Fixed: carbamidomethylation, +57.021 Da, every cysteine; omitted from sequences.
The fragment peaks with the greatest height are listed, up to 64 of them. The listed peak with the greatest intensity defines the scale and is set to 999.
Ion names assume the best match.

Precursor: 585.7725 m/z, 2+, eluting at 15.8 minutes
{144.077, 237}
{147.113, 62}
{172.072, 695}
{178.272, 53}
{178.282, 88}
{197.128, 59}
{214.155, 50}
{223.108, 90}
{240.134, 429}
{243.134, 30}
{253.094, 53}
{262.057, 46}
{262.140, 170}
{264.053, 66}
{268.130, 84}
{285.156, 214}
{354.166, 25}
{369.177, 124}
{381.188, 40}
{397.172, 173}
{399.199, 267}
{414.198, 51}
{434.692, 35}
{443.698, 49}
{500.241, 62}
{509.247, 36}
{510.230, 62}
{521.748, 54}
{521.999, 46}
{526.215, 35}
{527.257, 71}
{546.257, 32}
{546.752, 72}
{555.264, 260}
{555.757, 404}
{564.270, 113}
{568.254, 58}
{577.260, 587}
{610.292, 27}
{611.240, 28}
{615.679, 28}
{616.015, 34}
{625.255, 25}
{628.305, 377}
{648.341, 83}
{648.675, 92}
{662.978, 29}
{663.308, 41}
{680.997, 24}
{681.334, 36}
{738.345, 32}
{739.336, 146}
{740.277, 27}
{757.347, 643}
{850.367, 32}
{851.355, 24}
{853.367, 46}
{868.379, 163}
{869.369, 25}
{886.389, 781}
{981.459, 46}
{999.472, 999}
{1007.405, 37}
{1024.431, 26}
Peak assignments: 147.113 y1 | 262.140 y2 | 399.199 y3 | 527.257 y4 | 628.305 y5 | 757.347 y6 | 886.389 y7 | 443.698 y7^2+ | 999.472 y8 | 500.241 y8^2+ | 172.072 b1 | 285.156 b2 | 414.198 b3 | 1024.431 b8 | 381.188 y3-H2O | 509.247 y4-H2O | 510.230 y4-NH3 | 610.292 y5-H2O | 739.336 y6-H2O | 868.379 y7-H2O | 869.369 y7-NH3 | 434.692 y7-H2O^2+ | 981.459 y8-H2O | 268.130 b2-NH3 | 397.172 b3-NH3 | 526.215 b4-NH3 | 1007.405 b8-NH3 | 144.077 a1 | 577.260 p-NH3^2+ | 243.134 internal-LE | 253.094 internal-HD
ID: [Carbamyl]-QLEETQHDK
P(correct): 85%
Alternatives: -
Molecular formula: C47H75N15O20; Calculated monoisotopic mass: 1169.5313 Da; Precursor mass error: -0.7 ppm; Backbone bonds with an ion: 8 of 8; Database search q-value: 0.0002; Order not fixed by the main ion series: none

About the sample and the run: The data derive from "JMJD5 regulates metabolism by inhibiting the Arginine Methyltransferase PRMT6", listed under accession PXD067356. The study covers Homo sapiens and Mus musculus. Conditions of this sample: genotype: JMJD5 wild type. The proteins were cleaved with trypsin. The mass spectrometer used was Orbitrap Fusion Lumos, with HCD as the fragmentation method.